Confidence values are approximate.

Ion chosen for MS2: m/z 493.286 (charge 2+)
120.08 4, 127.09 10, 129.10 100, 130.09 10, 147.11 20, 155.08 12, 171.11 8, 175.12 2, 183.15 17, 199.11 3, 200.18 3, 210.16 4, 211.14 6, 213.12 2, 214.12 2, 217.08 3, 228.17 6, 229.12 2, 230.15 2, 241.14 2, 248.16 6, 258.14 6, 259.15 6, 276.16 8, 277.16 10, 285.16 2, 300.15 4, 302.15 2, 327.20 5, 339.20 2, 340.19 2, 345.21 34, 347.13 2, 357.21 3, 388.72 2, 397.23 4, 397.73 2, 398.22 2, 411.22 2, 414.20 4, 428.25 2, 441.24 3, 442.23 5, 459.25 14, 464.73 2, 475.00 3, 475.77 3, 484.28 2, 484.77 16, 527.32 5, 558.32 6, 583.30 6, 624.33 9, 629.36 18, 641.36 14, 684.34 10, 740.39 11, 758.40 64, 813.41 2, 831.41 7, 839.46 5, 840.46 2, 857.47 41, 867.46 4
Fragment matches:
m/z 147.11: y1+
m/z 248.16: y2+
m/z 345.21: y3+
m/z 459.25: y4+
m/z 558.32: y5+
m/z 629.36: y6+
m/z 758.40: y7+
m/z 857.47: y8+
m/z 228.17: b2+
m/z 357.21: b3+
m/z 428.25: b4+
m/z 527.32: b5+
m/z 641.36: b6+
m/z 839.46: b8+
m/z 129.10: y1-H2O+
m/z 130.09: y1-NH3+
m/z 230.15: y2-H2O+
m/z 327.20: y3-H2O+
m/z 441.24: y4-H2O+
m/z 442.23: y4-NH3+
m/z 740.39: y7-H2O+
m/z 210.16: b2-H2O+
m/z 211.14: b2-NH3+
m/z 339.20: b3-H2O+
m/z 340.19: b3-NH3+
m/z 411.22: b4-NH3+
m/z 624.33: b6-NH3+
m/z 200.18: a2+
m/z 484.28: prec-H2O++
m/z 484.77: prec-NH3++
m/z 171.11: AV internal
m/z 199.11: PT internal
m/z 214.12: VN internal
m/z 229.12: VE internal
m/z 285.16: AVN internal
m/z 300.15: VEA internal
m/z 414.20: EAVN internal
Best candidate: KVEAVNPTK
Confidence: high, 99%
Competing matches: none
Backbone bonds with an ion: 8 of 8 | Order not fixed by the main ion series: none

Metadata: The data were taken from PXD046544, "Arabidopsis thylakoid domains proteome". Sample organism: Arabidopsis thaliana. Recorded for this sample: strain: Col-0; genotype: wild type; material: thylakoid stroma lamellae fraction. The enzyme used for digestion was trypsin. Note that the data were acquired on Q Exactive with HCD fragmentation.